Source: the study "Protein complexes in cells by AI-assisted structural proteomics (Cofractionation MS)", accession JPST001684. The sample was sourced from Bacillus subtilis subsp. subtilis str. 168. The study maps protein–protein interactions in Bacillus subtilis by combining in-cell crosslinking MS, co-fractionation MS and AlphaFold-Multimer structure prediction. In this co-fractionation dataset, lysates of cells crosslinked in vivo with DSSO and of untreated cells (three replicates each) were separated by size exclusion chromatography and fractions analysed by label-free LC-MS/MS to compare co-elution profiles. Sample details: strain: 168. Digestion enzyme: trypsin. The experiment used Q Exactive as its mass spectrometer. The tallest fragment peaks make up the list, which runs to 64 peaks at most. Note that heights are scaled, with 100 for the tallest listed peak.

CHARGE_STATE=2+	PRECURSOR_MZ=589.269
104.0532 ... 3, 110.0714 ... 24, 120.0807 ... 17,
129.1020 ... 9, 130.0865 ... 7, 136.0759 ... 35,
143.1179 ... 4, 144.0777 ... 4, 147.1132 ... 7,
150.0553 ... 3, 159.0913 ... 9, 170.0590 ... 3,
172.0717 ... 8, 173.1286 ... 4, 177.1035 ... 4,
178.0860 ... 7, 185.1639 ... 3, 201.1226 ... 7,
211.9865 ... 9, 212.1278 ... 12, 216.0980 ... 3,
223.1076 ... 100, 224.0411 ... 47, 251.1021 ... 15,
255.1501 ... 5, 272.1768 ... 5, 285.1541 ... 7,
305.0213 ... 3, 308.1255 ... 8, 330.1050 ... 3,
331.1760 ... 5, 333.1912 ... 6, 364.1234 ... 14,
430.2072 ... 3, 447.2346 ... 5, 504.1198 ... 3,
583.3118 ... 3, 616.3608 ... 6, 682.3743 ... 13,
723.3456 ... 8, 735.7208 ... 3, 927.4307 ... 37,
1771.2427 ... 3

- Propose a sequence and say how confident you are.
  SYGFFENWK
Est. probability: 0.99

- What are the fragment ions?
  120.0807 is immonium F; 129.1020 is y1-H2O; 130.0865 is y1-NH3; 136.0759 is immonium Y; 147.1132 is y1; 159.0913 is immonium W; 223.1076 is a2; 251.1021 is b2; 308.1255 is b3; 333.1912 is y2; 430.2072 is y3-NH3; 447.2346 is y3; 723.3456 is y5; 927.4307 is y7

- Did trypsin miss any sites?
  None.